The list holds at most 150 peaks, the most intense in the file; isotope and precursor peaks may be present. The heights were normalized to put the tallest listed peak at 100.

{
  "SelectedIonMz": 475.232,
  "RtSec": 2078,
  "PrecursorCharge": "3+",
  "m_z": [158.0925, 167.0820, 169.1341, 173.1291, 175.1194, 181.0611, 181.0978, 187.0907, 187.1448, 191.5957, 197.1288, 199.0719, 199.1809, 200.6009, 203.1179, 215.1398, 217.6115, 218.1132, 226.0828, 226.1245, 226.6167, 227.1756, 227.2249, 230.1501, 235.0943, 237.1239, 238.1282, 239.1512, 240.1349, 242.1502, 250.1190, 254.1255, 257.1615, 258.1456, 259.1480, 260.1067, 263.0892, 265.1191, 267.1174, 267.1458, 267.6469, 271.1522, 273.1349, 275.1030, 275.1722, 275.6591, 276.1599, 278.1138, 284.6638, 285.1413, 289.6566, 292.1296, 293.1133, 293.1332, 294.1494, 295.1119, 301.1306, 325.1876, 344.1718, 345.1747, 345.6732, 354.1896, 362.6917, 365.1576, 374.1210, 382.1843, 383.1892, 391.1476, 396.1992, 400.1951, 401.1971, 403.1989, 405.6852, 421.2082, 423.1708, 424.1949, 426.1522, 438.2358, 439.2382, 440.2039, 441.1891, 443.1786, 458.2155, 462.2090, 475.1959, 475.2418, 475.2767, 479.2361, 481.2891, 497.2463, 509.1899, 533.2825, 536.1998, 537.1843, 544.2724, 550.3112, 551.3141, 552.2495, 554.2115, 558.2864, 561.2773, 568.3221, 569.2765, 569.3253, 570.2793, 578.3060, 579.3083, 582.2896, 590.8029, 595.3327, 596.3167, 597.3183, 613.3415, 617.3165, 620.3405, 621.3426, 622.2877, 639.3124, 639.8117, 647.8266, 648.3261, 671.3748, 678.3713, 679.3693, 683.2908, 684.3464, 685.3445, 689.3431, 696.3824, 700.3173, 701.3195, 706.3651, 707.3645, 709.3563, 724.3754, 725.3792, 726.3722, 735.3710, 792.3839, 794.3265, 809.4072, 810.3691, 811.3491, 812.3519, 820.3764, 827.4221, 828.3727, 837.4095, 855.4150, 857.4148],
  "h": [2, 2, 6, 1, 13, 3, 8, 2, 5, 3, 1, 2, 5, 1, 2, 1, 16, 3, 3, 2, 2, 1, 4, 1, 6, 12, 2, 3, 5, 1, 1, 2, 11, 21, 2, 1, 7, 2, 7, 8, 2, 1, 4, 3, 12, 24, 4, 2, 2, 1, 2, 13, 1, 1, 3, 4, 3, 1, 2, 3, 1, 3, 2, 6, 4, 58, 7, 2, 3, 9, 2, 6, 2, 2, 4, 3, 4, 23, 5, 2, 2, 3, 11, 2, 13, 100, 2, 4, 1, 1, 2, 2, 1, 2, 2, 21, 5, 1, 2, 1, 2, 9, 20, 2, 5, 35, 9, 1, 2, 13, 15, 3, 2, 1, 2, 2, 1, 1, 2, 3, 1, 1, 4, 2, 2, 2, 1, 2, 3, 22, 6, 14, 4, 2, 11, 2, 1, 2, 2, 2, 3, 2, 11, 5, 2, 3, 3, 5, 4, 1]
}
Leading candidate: ENRPVQMMYQK
Estimated probability: 99%
Lower-ranked matches: none found
Calculated mass: 1422.6748 Da | Share of listed intensity explained: 51% | Backbone bonds with an ion: 9 of 10 | Measured neutral mass: 1422.674 Da | Stretches of unproven order: Q10-K11
Identified fragments: 382.1843 -> b3-H2O | 578.3060 -> b5-H2O | 438.2358 -> y3 | 700.3173 -> y5 | 258.1456 -> y2-NH3 | 569.2765 -> y4 | 596.3167 -> b5 | 706.3651 -> b6-H2O | 292.1296 -> int(YQ) | 275.1722 -> y2 | 257.1615 -> y2-H2O | 811.3491 -> y6-NH3 | 724.3754 -> b6 | 400.1951 -> b3 | 568.3221 -> a5 | 579.3083 -> b5-H2O M+1 | 263.0892 -> int(MM) | 383.1892 -> b3-H2O M+1 | 267.1174 -> int(MY-CO) | 701.3195 -> y5 M+1 | 169.1341 -> int(PV-CO) | 235.0943 -> int(MM-CO) | 570.2793 -> y4 M+1 | 837.4095 -> b7-H2O | 812.3519 -> y6-NH3 M+1 | 439.2382 -> y3 M+1 | 855.4150 -> b7 | 707.3645 -> b6-H2O M+1 | 479.2361 -> b4-H2O | 426.1522 -> int(MMY) | 423.1708 -> int(MYQ) | 295.1119 -> int(MY) | 828.3727 -> y6 | 696.3824 -> a6 | 647.8266 -> y10(2+) | 226.0828 -> b2-H2O | 597.3183 -> b5 M+1 | 827.4221 -> a7 | 191.5957 -> b3-H2O(2+) | 725.3792 -> b6 M+1 | 362.6917 -> b6(2+) | 683.2908 -> y5-NH3 | 554.2115 -> int(QMMY) | 569.3253 -> a5 M+1 | 259.1480 -> y2-NH3 M+1 | 391.1476 -> int(QMM) | 289.6566 -> b5-H2O(2+) | 639.8117 -> y10-NH3(2+) M+1 | 401.1971 -> b3 M+1 | 421.2082 -> y3-NH3 | 590.8029 -> y9(2+) | 552.2495 -> y4-NH3 | 260.1067 -> int(QM) | 648.3261 -> y10(2+) M+1 | 197.1288 -> int(PV) | 285.1413 -> y4(2+) | 325.1876 -> int(PVQ) | 497.2463 -> b4 | 293.1332 -> int(YQ) M+1 | 639.3124 -> y10-NH3(2+) | 582.2896 -> y9-NH3(2+) | 481.2891 -> int(RPVQ) | 271.1522 -> int(NR) | 200.6009 -> b3(2+)

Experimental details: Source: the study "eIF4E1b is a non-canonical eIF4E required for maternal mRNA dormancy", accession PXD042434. The sample analysed here came from Danio rerio. Proteolytic enzyme: trypsin. Ions fragmented via HCD.